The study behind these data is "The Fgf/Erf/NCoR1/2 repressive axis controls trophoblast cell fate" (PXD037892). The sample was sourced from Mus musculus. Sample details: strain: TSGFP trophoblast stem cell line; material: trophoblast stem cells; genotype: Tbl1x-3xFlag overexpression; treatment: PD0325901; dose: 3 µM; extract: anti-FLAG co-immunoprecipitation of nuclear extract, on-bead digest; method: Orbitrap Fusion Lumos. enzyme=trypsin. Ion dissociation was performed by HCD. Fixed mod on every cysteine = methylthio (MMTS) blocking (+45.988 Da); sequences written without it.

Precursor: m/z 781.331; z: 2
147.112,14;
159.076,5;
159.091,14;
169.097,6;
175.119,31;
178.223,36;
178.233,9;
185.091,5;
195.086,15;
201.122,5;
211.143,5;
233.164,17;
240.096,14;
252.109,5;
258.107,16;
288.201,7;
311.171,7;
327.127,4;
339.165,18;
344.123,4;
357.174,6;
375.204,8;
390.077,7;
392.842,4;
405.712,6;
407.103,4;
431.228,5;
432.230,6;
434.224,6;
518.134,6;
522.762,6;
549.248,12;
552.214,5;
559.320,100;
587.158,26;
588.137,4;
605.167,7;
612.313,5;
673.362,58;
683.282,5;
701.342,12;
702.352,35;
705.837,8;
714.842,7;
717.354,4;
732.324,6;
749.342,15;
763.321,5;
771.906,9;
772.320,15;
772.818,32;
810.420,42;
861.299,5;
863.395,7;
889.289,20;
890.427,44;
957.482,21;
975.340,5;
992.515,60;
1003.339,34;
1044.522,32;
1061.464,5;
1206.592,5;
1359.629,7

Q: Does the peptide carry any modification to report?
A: Yes, the following: cyclisation to pyroglutamate on the N-terminus.

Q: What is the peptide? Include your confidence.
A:
1. [Gln->pyro-Glu]-QCEQSFHNPSSLR [0.99]

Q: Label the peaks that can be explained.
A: 175.119 y1 +R, 288.201 y2 +L, 559.320 y5 +PSS, 673.362 y6 +N, 810.420 y7 +H, 405.712 y7 2+, 957.482 y8 +F, 1044.522 y9 +S, 522.762 y9 2+, 390.077 b3 +[Gln->pyro-Glu]-QCE, 518.134 b4 +Q, 605.167 b5 +S, 889.289 b7 +FH, 1003.339 b8 +N, 587.158 b5-H2O, 588.137 b5-NH3, 861.299 a7, 975.340 a8, 772.320 p-H2O 2+, 772.818 p-NH3 2+, 185.091 internal-PS, 201.122 internal-SL, 240.096 internal-EQ-H2O, 252.109 internal-HN, 258.107 internal-EQ, 407.103 internal-CEQ

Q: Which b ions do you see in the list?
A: b3, b4, b5, b7 and b8.